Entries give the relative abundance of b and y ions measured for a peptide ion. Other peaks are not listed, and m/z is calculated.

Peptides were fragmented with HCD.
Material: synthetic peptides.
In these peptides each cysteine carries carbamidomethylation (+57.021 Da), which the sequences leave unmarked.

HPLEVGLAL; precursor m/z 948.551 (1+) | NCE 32
203.14 80 y2
235.12 999 b2
348.20 200 b3
472.31 70 y5
477.25 430 b4
576.31 320 b5
601.36 40 y6
633.34 190 b6
714.44 50 y7
746.42 360 b7
811.49 210 y8
817.46 420 b8

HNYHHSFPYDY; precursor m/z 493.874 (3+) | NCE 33
182.08 999 y1
252.11 220 b2
297.11 270 y2
345.15 220 b5++
388.66 649 b6++
415.17 120 b3
462.20 679 b7++
510.73 250 b8++
552.23 310 b4
592.26 40 b9++
649.77 130 b10++
689.29 110 b5
776.32 90 b6
923.39 160 b7

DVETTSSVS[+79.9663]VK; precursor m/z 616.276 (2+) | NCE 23
147.11 140 y1
215.10 979 b2
344.15 430 b3
413.18 230 y3
445.19 210 b4
509.23 230 y9++
546.24 50 b5
599.28 240 y5
686.31 440 y6
787.36 559 y7
888.41 979 y8
1017.45 999 y9

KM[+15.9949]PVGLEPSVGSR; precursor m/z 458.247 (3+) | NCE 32
175.12 60 y1
262.15 20 y2
276.14 50 b2
301.67 579 y6++
319.17 280 y3
418.24 250 y4
472.26 30 b4
505.27 519 y5
529.28 270 b5
602.33 999 y6
642.36 230 b6
731.37 30 y7
771.41 80 b7

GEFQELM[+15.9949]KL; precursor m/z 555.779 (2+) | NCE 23
132.10 50 y1
187.07 370 b2
260.20 430 y2
334.14 170 b3
389.21 100 y6++
407.23 210 y3
462.20 100 b4
462.75 999 y7++
490.23 170 b8++
520.32 260 y4
527.27 30 y8++
591.24 120 b5
649.36 480 y5
704.33 110 b6
777.42 380 y6
851.36 270 b7
924.49 500 y7
979.46 120 b8

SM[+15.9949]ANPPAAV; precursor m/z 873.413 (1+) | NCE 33
235.07 80 b2
306.11 40 b3
357.21 120 y4
420.15 50 b4
454.27 999 y5
517.21 20 b5
685.30 20 b7
756.33 30 b8

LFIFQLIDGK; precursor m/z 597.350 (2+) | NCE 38
147.11 80 y1
204.13 370 y2
261.16 999 b2
319.16 929 y3
374.24 80 b3
432.25 390 y4
545.33 270 y5
649.37 40 b5
673.39 120 y6
820.46 330 y7
933.54 150 y8
1080.61 30 y9

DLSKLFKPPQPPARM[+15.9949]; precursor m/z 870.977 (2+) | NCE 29
166.05 30 y1
229.12 30 b2
316.15 40 b3
444.25 130 b4
455.23 20 y8++
557.33 330 b5
587.30 140 y5
649.36 10 y11++
704.40 340 b6
713.41 40 y12++
756.92 60 y13++
788.45 50 b14++
812.41 60 y7
813.46 80 y14++
832.49 270 b7
909.46 999 y8
929.55 30 b8
1037.56 130 y9
1154.66 70 b10
1184.62 130 y10
1297.71 70 y11